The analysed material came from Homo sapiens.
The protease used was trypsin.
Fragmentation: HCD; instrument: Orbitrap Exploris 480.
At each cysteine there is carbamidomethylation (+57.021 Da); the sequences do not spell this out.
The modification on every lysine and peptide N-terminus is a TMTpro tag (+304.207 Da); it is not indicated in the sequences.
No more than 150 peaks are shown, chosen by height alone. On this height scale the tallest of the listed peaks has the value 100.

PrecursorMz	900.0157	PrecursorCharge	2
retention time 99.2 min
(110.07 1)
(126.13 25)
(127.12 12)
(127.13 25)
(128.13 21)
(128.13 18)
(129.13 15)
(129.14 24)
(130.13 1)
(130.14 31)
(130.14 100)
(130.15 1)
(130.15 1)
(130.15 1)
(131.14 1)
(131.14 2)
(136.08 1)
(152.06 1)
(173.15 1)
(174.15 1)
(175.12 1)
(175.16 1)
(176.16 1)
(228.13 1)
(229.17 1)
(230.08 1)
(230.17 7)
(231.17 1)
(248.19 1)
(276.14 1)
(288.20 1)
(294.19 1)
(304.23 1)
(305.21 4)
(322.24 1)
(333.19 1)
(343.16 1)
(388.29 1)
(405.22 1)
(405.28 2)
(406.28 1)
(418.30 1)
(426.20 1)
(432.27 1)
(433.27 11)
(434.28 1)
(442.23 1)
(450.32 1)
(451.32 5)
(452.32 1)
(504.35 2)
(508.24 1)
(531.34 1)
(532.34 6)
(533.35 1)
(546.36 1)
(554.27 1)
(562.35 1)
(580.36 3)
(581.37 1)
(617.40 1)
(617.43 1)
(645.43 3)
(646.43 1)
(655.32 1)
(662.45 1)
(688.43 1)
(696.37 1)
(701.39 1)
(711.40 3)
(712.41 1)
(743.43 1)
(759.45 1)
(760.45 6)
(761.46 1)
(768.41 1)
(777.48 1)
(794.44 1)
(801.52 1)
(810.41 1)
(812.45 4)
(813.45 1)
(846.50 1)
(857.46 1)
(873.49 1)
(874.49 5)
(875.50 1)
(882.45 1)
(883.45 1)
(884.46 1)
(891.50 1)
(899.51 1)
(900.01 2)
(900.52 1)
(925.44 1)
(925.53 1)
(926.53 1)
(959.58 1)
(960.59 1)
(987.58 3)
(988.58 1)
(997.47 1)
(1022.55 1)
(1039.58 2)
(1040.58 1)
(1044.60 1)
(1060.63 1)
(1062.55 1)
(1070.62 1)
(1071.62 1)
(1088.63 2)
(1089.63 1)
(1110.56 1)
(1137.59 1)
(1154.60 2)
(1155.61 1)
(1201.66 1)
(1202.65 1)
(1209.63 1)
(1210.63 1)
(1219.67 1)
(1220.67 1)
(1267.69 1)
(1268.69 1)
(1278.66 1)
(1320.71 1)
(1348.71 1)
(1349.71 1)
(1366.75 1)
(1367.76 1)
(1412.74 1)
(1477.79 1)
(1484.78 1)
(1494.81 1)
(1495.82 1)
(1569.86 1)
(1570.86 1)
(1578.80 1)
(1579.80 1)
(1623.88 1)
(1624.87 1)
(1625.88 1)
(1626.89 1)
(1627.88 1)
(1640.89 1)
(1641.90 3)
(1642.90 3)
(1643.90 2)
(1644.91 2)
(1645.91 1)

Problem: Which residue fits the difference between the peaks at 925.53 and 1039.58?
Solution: Here the gap is 114.05, a match for asparagine (N) with its residue mass of 114.04.

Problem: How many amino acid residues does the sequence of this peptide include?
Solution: Its length is 10 residues.

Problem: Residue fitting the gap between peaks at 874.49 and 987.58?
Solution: That is a gap of 113.09, so it matches leucine or isoleucine (L/I) (residue mass 113.08).

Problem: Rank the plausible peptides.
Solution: QVLDNLTMEK
Confidence: 0.99

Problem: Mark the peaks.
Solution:
m/z 451.32: y1
m/z 580.36: y2
m/z 711.40: y3
m/z 812.45: y4
m/z 925.53: y5
m/z 1039.58: y6
m/z 1154.60: y7
m/z 1267.69: y8
m/z 1366.75: y9
m/z 433.27: b1
m/z 532.34: b2
m/z 645.43: b3
m/z 760.45: b4
m/z 874.49: b5
m/z 987.58: b6
m/z 1088.63: b7
m/z 1219.67: b8
m/z 1348.71: b9
m/z 562.35: y2-H2O
m/z 794.44: y4-H2O
m/z 1022.55: y6-NH3
m/z 1137.59: y7-NH3
m/z 743.43: b4-NH3
m/z 857.46: b5-NH3
m/z 1070.62: b7-H2O
m/z 1201.66: b8-H2O
m/z 405.28: a1
m/z 504.35: a2
m/z 617.43: a3
m/z 846.50: a5
m/z 959.58: a6
m/z 1060.63: a7
m/z 1320.71: a9
m/z 891.50: p-NH3²⁺
m/z 900.01: p²⁺
m/z 228.13: int(NL)
m/z 230.08: int(DN)
m/z 343.16: int(LDN)
m/z 442.23: int(VLDN)
m/z 305.21: whole tag
m/z 126.13: reporter
m/z 127.12: reporter
m/z 127.13: reporter
m/z 128.13: reporter
m/z 128.13: reporter
m/z 129.13: reporter
m/z 129.14: reporter
m/z 130.14: reporter
m/z 130.14: reporter
m/z 130.15: reporter
m/z 131.14: reporter
m/z 131.14: reporter
m/z 406.28: a1 M+1
m/z 434.28: b1 M+1
m/z 452.32: y1 M+1
m/z 533.35: b2 M+1
m/z 581.37: y2 M+1
m/z 646.43: b3 M+1
m/z 712.41: y3 M+1
m/z 761.46: b4 M+1
m/z 813.45: y4 M+1
m/z 875.50: b5 M+1
m/z 900.52: p²⁺ M+1
m/z 926.53: y5 M+1
m/z 960.59: a6 M+1
m/z 988.58: b6 M+1
m/z 1040.58: y6 M+1
m/z 1071.62: b7-H2O M+1
m/z 1089.63: b7 M+1
m/z 1155.61: y7 M+1
m/z 1202.65: b8-H2O M+1
m/z 1220.67: b8 M+1
m/z 1268.69: y8 M+1
m/z 1349.71: b9 M+1
m/z 1367.76: y9 M+1